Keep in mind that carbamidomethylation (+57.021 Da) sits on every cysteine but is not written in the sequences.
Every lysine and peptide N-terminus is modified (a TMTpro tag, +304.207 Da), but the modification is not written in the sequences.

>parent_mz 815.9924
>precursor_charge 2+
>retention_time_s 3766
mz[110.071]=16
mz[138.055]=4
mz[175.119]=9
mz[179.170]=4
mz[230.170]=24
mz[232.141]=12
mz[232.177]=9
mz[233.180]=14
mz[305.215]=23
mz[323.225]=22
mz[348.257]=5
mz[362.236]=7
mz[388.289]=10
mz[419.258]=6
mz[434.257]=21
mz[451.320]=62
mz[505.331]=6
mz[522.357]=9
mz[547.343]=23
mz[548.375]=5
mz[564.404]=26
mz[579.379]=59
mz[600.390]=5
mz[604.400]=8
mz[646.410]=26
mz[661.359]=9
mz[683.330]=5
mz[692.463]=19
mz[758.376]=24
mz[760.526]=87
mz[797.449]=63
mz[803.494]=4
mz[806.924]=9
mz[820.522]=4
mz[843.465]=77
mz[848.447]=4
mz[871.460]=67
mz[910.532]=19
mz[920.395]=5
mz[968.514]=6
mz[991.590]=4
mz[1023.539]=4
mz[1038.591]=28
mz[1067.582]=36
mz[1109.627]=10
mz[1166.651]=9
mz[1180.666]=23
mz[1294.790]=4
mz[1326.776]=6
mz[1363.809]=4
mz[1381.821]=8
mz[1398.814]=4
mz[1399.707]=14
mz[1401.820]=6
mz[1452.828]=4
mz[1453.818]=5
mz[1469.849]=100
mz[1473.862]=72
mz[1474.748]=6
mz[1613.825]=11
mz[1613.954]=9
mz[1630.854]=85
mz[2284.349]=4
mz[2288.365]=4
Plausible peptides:
1. GGQD(-h2o)NIPVLK (0.85)
Modifications: dehydration on D4
Molecular formula: C61[13C]14H125N15[15N]4O20
Mass error: +0.2 ppm
Matched intensity: 35%
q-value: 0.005
Protein's organism: Rattus norvegicus
Measured neutral mass: 1629.970 Da
Stretches of unproven order: Q3-N5
Peaks accounted for:
  451.320 y1
  564.404 y2
  760.526 y4
  362.236 b1
  419.258 b2
  758.376 b5
  871.460 b6
  968.514 b7
  1067.582 b8
  1180.666 b9
  843.465 a6
  305.215 tag ion

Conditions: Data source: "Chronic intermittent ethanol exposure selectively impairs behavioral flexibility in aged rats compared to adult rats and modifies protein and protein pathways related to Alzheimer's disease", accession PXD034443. Organism of origin: Rattus norvegicus. The sample: material: hippocampus; time: aged (70 weeks old at start); tmt mix: ethanol gavage and water gavage rats; fraction: 4. The protease used was trypsin. Run on Q Exactive HF.